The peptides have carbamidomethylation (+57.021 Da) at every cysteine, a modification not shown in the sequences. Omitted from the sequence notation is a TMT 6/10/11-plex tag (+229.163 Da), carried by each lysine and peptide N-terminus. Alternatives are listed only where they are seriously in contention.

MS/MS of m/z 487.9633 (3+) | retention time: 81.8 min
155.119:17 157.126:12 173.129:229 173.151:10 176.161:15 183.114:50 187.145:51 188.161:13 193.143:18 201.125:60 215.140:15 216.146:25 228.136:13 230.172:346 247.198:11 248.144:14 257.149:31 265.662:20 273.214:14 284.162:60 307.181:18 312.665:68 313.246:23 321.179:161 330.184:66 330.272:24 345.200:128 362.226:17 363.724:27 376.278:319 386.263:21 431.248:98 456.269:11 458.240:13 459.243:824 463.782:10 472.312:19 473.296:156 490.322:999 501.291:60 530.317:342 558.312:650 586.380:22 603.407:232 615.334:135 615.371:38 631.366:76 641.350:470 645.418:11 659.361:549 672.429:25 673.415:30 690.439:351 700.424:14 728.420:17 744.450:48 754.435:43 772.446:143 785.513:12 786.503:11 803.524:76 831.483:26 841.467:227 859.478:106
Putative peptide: DNVTLSLNK [near certain]
Formula: C58[13C]8H114N14[15N]2O20 | Mass error: +5.2 ppm | Share of listed intensity explained: 87% | Protein: IMP dehydrogenase (Dhaf_3214, B8G1I1) | Observed mass: 1460.868 Da
Peaks accounted for: 173.129 [int. VT-CO], 183.114 [int. VT-H2O], 187.145 [int. TL-CO], 201.125 [int. VT], 215.140 [int. TL], 228.136 [int. LN], 230.172 [whole tag], 345.200 [b1], 376.278 [y1], 431.248 [a2], 459.243 [b2], 472.312 [y2-H2O], 473.296 [y2-NH3], 490.322 [y2], 530.317 [a3], 558.312 [b3], 586.380 [y3-NH3], 603.407 [y3], 631.366 [a4], 641.350 [b4-H2O], 659.361 [b4], 672.429 [y4-H2O], 673.415 [y4-NH3], 690.439 [y4], 744.450 [a5], 754.435 [b5-H2O], 772.446 [b5], 785.513 [y5-H2O], 786.503 [y5-NH3], 803.524 [y5], 831.483 [a6], 841.467 [b6-H2O], 859.478 [b6]

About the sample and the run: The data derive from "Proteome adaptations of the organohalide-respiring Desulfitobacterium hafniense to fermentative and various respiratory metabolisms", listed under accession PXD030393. The sample was prepared from Desulfitobacterium hafniense DCB-2. Conditions of this sample: strain: DCB-2; material: cells; extract: OFF-Gel peptide fraction; fraction: 05. The sample was digested using trypsin. MS instrument: Orbitrap Fusion Lumos | fragmentation: HCD.